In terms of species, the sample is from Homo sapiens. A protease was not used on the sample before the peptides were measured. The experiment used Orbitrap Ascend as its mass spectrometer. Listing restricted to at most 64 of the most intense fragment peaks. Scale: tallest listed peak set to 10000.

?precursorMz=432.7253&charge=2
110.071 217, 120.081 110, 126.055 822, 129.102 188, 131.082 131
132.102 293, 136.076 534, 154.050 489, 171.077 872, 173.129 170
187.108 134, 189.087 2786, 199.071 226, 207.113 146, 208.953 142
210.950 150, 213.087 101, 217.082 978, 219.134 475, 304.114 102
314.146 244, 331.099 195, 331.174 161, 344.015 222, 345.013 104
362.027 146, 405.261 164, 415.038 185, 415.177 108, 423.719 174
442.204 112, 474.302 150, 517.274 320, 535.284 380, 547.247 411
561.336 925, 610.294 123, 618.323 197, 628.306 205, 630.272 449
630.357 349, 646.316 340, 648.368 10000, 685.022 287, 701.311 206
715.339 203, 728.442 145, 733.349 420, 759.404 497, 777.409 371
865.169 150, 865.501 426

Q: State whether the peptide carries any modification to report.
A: None.

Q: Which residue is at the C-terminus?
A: L/I, leucine or isoleucine.

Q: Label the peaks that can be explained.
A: [(132.10, "y1"), (219.13, "y2"), (474.30, "y4"), (561.34, "y5"), (648.37, "y6"), (777.41, "y7"), (217.08, "b2"), (304.11, "b3"), (547.25, "b5"), (646.32, "b6"), (733.35, "b7"), (630.36, "y6-18"), (759.40, "y7-18"), (199.07, "b2-18"), (628.31, "b6-18"), (715.34, "b7-18"), (189.09, "a2"), (618.32, "a6"), (423.72, "precursor-18^2+"), (187.11, "VS internal"), (331.17, "SSR internal")]

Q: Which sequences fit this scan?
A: SESSRVSL, 0.99

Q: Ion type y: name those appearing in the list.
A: y1, y2, y4, y5, y6 and y7.

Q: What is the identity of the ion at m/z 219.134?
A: The signal at m/z 219.134 is annotated y2: the last 2 residues (SL), charge 1+.

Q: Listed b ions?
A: b2, b3, b5, b6 and b7.

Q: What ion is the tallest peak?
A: m/z: 648.368 | Ion: y6 | Description: the last 6 residues (SSRVSL), charge 1+